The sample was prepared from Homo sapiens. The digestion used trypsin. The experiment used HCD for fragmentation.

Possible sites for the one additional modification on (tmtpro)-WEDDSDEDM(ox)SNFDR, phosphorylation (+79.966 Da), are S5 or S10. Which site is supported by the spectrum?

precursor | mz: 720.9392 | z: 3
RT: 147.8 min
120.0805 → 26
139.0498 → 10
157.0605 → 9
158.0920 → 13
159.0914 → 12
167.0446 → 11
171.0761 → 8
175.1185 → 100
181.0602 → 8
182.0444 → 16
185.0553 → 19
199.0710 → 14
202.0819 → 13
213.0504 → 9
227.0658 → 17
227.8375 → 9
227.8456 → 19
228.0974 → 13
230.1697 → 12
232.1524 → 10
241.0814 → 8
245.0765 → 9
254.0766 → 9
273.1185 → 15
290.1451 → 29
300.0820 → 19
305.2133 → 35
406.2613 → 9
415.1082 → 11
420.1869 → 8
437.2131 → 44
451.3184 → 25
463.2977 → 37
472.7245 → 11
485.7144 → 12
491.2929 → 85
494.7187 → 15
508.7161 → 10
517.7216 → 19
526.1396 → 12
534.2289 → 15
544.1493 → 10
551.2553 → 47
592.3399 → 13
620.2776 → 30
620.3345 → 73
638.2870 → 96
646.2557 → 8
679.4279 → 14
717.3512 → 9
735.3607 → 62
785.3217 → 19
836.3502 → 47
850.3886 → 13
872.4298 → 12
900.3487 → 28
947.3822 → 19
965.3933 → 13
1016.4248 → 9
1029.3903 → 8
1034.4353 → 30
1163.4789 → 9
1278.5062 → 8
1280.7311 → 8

The site that agrees with y5 at 638.2870, y6 at 785.3217 and y7 at 900.3487 is S5 and not S10. S5 is the modified position, so the peptide reads (tmtpro)-WEDDS(ph)DEDM(ox)SNFDR.

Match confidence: 0.99
Annotated peaks: 175.1185: y1, 638.2870: y5, 491.2929: b1, 620.3345: b2, 735.3607: b3, 836.3502: y7-CH4SO, 551.2553: y4, 437.2131: y3, 463.2977: a1, 305.2133: tag ion, 620.2776: y5-H2O, 1034.4353: b6-H3PO4, 290.1451: y2, 900.3487: y7, 120.0805: imm F, 785.3217: y6, 227.0658: internal ED-H2O, 534.2289: y4-NH3, 273.1185: y2-NH3, 592.3399: a2, 850.3886: b4, 158.0920: y1-NH3, 202.0819: internal SN, 965.3933: y8-CH4SO, 159.0914: imm W, 717.3512: b3-H2O, 1163.4789: b7-H3PO4, 245.0765: internal ED, 420.1869: y3-NH3, 1278.5062: b8-H3PO4, 1029.3903: y8